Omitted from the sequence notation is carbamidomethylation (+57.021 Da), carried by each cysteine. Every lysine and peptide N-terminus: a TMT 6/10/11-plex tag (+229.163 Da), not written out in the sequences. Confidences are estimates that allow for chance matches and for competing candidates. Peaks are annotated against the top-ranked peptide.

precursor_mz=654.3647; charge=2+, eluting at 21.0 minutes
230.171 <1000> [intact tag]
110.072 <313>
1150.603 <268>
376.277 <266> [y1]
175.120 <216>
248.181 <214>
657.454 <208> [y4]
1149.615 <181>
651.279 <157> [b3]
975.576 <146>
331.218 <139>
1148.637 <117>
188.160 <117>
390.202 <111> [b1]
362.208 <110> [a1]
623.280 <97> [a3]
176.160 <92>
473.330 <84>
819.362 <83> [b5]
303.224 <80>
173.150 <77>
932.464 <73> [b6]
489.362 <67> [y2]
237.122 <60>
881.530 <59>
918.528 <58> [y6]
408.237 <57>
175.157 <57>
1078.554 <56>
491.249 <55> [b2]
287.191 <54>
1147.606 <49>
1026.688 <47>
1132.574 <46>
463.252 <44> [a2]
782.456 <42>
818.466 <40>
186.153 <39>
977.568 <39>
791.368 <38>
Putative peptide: CTCPALK 99%
Mods: only the fixed ones | Precursor error: +0.4 ppm | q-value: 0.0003 | Source protein: Chromodomain-helicase-DNA-binding protein 4 (CHD4, Q14839) | Organism: Homo sapiens | Stretches of unproven order: P4-A5

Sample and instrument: Taxonomy: Homo sapiens. Proteins were proteolysed with trypsin. Fragmentation: HCD; instrument: Q Exactive.